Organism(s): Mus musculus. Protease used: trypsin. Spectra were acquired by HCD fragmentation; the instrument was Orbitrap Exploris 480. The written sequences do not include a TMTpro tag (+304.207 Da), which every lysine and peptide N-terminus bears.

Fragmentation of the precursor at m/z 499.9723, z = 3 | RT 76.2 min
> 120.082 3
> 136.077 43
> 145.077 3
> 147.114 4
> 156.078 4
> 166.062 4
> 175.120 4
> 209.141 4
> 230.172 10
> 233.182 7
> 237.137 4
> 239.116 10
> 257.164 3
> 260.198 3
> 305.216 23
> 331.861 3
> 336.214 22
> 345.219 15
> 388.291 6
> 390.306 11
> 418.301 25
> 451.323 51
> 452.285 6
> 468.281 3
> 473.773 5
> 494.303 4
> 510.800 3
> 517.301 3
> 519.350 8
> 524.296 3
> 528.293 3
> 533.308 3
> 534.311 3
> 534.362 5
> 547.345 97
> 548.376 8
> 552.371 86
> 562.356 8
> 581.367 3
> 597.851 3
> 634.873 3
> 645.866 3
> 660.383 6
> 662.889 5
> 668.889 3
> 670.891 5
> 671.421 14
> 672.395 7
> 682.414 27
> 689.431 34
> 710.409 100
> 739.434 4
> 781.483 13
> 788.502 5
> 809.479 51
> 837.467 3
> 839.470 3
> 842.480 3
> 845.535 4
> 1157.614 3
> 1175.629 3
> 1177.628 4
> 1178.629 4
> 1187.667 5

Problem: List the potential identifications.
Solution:
#1 IEYVHTK (0.99)

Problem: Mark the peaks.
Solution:
451.323,y1
552.371,y2
689.431,y3
345.219,y3²⁺
788.502,y4
418.301,b1
547.345,b2
710.409,b3
809.479,b4
473.773,b5²⁺
524.296,b6²⁺
534.362,y2-H2O
671.421,y3-H2O
336.214,y3-H2O²⁺
390.306,a1
519.350,a2
682.414,a3
781.483,a4
209.141,internal VH-CO
237.137,internal VH
239.116,internal HT
136.077,immonium Y
305.216,intact tag

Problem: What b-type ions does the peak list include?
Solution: b1, b2, b3, b4, b5 and b6.

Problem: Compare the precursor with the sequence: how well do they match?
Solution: The computed m/z is 499.9689; the error is therefore +6.8 ppm.